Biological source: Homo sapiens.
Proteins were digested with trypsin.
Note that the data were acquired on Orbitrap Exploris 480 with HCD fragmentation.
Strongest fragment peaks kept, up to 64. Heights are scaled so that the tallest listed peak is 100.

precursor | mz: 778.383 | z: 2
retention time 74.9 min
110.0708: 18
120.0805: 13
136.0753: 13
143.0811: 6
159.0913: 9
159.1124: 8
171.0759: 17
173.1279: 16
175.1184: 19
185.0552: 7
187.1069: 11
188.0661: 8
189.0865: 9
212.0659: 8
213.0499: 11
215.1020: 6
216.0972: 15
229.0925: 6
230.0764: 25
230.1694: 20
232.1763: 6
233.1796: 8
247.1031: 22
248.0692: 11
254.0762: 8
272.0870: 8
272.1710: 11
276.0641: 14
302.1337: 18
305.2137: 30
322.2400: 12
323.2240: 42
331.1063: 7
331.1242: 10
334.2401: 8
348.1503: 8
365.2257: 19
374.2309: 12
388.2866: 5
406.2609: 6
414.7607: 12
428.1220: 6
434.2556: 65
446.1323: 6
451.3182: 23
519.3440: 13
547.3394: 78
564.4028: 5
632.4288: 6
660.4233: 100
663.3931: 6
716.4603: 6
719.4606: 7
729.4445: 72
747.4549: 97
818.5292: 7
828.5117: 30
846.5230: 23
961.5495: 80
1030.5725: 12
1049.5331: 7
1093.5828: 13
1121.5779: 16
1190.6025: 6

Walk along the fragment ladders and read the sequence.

Precursor neutral mass is 1554.751 Da (m/z 778.383, charge state 2+).

b-ion series, N-terminus onward, starting at 1.007 (a proton):
b1 434.2556: +433.2483 = E with the terminal +304.21
b2 547.3394: +113.0838 = L/I
b3 660.4233: +113.0839 = L/I
b4 747.4549: +87.0316 = S
b5 846.5230: +99.0681 = V
b6 961.5495: +115.0265 = D
b7 1121.5779: +160.0284 = C(+57.02)
Gap from the last b ion to MH+ - H2O: 416.17 = an open gap

Together the steps give (tmtpro)-ELLSVDC(cam)[416.17 Da], with each open stretch written as its mass. I and L are not distinguished.

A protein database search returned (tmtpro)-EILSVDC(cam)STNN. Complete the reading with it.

Gap 416.17 -> STNN (416.166)
Total: 1554.752 Da calculated, 1554.751 Da from the precursor.

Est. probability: 99%
Identified fragments: 159.11 = internal SV-CO, 171.08 = internal ST-H2O, 187.11 = internal SV, 189.09 = internal ST, 215.10 = internal VD, 216.10 = internal TN, 229.09 = y2-H2O, 230.08 = y2-NH3, 247.10 = y2, 248.07 = internal C(cam)S, 276.06 = internal DC(cam), 302.13 = internal SVD, 305.21 = tag ion, 331.12 = y3-NH3, 348.15 = y3, 406.26 = a1, 434.26 = b1, 519.34 = a2, 547.34 = b2, 632.43 = a3, 660.42 = b3, 719.46 = a4, 729.44 = b4-H2O, 747.45 = b4, 818.53 = a5, 828.51 = b5-H2O, 846.52 = b5, 961.55 = b6, 1093.58 = a7, 1121.58 = b7, 1190.60 = b8-H2O